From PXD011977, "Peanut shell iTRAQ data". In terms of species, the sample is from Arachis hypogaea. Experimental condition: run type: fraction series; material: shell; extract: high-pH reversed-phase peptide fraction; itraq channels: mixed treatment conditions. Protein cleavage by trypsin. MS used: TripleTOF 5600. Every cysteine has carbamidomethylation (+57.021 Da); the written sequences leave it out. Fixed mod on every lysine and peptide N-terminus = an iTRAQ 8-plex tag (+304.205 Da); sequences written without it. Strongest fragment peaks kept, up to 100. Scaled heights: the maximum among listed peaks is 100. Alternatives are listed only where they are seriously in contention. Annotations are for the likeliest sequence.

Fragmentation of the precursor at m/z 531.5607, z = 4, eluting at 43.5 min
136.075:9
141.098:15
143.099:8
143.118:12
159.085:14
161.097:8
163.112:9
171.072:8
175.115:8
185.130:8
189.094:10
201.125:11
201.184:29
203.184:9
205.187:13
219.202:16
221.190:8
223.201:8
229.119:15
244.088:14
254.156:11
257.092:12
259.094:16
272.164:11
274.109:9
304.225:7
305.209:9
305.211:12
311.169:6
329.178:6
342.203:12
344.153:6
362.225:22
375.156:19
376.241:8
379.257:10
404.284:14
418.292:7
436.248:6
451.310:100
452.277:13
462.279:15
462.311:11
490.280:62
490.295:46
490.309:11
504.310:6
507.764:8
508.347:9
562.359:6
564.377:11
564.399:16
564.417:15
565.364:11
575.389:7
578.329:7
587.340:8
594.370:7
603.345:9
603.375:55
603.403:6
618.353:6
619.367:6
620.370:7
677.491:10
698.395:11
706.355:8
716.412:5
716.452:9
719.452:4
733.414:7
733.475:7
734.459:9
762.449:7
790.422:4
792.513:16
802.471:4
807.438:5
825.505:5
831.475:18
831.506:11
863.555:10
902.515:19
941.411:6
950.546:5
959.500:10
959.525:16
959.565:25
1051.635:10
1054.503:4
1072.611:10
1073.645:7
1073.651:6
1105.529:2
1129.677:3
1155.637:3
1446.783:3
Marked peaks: 451.310 [y1]; 564.399 [y2]; 677.491 [y3]; 792.513 [y4]; 863.555 [y5]; 1051.635 [y7]; 490.295 [b2]; 603.375 [b3]; 716.452 [b4]; 831.475 [b5]; 902.515 [b6]; 959.565 [b7]; 1072.611 [b8]; 1446.783 [b12]; 575.389 [a3]; 342.203 [internal LID]; 305.211 [cleaved tag]
Proposed sequence: GQLIDAGITSADILK (confidence 99%)
Modifications: only the fixed ones
Calculated mass: 2122.2459 Da
Order taken from the database: G1-Q2, T9-S10